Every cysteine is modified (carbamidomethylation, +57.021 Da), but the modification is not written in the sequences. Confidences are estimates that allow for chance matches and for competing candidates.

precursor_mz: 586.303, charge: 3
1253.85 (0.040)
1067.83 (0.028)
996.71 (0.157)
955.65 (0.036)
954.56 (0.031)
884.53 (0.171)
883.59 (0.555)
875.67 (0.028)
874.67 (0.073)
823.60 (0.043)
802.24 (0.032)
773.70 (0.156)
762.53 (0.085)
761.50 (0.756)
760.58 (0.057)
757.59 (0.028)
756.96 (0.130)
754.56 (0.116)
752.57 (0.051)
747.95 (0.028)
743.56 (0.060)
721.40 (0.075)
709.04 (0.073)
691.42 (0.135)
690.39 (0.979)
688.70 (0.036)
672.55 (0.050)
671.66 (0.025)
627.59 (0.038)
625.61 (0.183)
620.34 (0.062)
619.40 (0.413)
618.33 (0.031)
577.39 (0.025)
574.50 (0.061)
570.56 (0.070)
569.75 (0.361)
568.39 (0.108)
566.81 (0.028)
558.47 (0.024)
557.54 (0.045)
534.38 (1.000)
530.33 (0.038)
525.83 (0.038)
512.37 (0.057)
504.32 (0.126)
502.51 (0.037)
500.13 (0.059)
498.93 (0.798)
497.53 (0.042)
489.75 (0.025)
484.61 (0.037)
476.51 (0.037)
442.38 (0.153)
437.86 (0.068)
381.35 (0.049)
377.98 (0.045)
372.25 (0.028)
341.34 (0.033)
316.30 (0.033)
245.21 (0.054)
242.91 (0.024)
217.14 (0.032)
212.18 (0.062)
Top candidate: MIAPVLEELAADYEGK(+8.01) (confidence 0.99)
Formula: C72[13C]6H125N15[15N]2O26S
Theoretical neutral mass: 1755.8844 Da
Bond coverage: 12 of 15
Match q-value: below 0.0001
Observed mass: 1755.887 Da
Peak assignments: 212.18 [y2+] | 245.21 [b2+] | 316.30 [b3+] | 341.34 [y3+] | 381.35 [y7++] | 437.86 [y8++] | 442.38 [b8++] | 498.93 [b9++] | 502.51 [y9++] | 504.32 [y4+] | 512.37 [b5+] | 534.38 [b10++] | 566.81 [y10++] | 569.75 [b11++] | 619.40 [y5+] | 620.34 [y5+ isotope] | 625.61 [b6+] | 627.59 [b12++] | 690.39 [y6+] | 691.42 [y6+ isotope] | 709.04 [b13++] | 721.40 [y13++] | 743.56 [y7-H2O+] | 754.56 [b7+] | 756.96 [y14++] | 761.50 [y7+] | 762.53 [y7+ isotope] | 773.70 [b14++] | 874.67 [y8+] | 875.67 [y8+ isotope] | 883.59 [b8+] | 884.53 [b8+ isotope] | 996.71 [b9+] | 1067.83 [b10+] | 1253.85 [b12+]

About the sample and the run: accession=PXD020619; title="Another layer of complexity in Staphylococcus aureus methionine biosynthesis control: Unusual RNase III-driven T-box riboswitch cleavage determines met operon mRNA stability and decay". The sample was taken from Staphylococcus aureus subsp. aureus str. Newman. The protease used was trypsin. Method used for fragmentation: CID. Fragment masses are of low resolution, good to about 0.5 m/z.